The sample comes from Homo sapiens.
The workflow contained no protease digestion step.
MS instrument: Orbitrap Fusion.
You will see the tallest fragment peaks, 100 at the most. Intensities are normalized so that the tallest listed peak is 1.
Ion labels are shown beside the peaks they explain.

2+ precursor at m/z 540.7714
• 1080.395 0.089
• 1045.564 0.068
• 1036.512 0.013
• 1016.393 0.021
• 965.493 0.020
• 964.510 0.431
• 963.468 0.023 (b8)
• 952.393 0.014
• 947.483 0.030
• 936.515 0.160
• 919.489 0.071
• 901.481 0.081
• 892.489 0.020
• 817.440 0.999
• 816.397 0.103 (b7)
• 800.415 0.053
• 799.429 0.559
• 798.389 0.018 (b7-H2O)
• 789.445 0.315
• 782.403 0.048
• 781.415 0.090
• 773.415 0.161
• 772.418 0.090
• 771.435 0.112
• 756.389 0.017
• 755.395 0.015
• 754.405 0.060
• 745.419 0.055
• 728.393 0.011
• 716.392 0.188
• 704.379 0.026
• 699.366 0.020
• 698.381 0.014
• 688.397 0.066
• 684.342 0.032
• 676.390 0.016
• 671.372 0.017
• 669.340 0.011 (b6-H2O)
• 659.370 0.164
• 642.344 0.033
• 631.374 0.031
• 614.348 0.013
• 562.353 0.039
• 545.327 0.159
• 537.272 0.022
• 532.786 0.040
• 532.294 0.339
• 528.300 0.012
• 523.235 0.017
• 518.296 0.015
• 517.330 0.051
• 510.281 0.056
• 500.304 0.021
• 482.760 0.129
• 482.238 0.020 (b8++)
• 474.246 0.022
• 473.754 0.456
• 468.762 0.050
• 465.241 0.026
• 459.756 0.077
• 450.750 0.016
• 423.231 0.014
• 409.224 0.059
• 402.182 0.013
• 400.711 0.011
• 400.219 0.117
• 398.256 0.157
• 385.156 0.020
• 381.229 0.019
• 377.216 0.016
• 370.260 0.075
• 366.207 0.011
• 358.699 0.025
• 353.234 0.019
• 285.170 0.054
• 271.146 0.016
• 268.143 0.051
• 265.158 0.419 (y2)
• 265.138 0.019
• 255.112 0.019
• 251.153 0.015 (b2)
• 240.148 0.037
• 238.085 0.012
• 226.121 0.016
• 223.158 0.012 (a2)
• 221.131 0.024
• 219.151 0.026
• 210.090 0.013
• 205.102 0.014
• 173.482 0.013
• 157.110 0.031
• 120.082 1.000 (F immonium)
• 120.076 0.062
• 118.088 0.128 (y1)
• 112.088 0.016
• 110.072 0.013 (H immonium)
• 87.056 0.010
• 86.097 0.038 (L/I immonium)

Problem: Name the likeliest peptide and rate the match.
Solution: HLATYTEFV
Confidence in the match: good
Looks chimeric with: RQIFNGTFV [z=2] - 285.170 is b2; 366.207 is y3; 398.256 is b3; 423.231 is y4; 537.272 is y5; 545.327 is b4; 659.370 is b5; 684.342 is y6; 716.392 is b6; 817.440 is b7; 964.510 is b8